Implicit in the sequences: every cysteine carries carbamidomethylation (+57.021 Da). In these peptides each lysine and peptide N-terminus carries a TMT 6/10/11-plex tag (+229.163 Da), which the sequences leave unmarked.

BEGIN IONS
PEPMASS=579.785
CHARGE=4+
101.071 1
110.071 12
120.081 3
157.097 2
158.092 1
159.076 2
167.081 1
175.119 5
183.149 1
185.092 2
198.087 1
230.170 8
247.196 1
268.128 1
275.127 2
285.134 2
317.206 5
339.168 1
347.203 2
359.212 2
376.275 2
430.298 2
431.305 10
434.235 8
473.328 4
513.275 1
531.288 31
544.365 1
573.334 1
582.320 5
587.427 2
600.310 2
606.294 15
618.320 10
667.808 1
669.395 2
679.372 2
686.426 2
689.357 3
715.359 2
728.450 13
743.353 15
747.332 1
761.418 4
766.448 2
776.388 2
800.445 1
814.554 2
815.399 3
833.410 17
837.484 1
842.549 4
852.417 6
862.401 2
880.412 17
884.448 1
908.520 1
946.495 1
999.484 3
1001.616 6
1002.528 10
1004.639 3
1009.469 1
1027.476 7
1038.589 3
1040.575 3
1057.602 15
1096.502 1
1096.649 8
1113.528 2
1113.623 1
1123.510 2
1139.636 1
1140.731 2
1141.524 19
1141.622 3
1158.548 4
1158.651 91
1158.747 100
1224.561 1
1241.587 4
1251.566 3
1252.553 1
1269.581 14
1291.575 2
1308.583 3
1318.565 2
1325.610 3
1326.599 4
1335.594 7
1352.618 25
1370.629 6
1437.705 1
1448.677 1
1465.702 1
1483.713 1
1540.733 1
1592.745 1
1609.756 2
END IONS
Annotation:
175.119	y1+
347.203	y3+
434.235	y4+
531.288	y5+
618.320	y6+
689.357	y7+
776.388	y8+
833.410	y9+
946.495	y10+
317.206	b1+
606.294	b4+
743.353	b5+
880.412	b6+
1027.476	b7+
1141.524	b8+
1269.581	b9+
1370.629	b10+
1483.713	b11+
1540.733	b12+
158.092	y1-NH3+
513.275	y5-H2O+
600.310	y6-H2O+
815.399	y9-H2O+
862.401	b6-H2O+
1009.469	b7-H2O+
1123.510	b8-H2O+
1251.566	b9-H2O+
1252.553	b9-NH3+
1352.618	b10-H2O+
1465.702	b11-H2O+
1609.756	b13-H2O+
715.359	a5+
852.417	a6+
999.484	a7+
1113.528	a8+
1241.587	a9+
101.071	imm. Q
110.071	imm. H
120.081	imm. F
230.170	tag ion
Candidates:
* SSSDHHFNQTIGSASPSTAR (confidence 99%)
PTMs: only the fixed ones | Molecular formula: C93[13C]4H151N30[15N]O35 | Explained intensity: 42% | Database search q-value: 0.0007 | From protein: Desmoglein-1 (DSG1, Q02413) | Position in protein: 1017-1036 | Taxon: Homo sapiens | Stretches of unproven order: S2-D4, T18-A19

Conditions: The sample originates from Homo sapiens. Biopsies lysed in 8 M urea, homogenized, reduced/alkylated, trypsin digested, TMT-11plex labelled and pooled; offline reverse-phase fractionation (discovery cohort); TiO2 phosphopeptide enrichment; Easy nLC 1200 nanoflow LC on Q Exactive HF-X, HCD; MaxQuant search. Sample conditions: material: esophageal biopsy; multiplexed: Barrett's esophagus, paired adjacent normal and non-Barrett's control biopsies. Digested with trypsin. The instrument was Q Exactive HF-X. Fragment peaks have been charge-reduced to 1+ wherever their charge could be determined.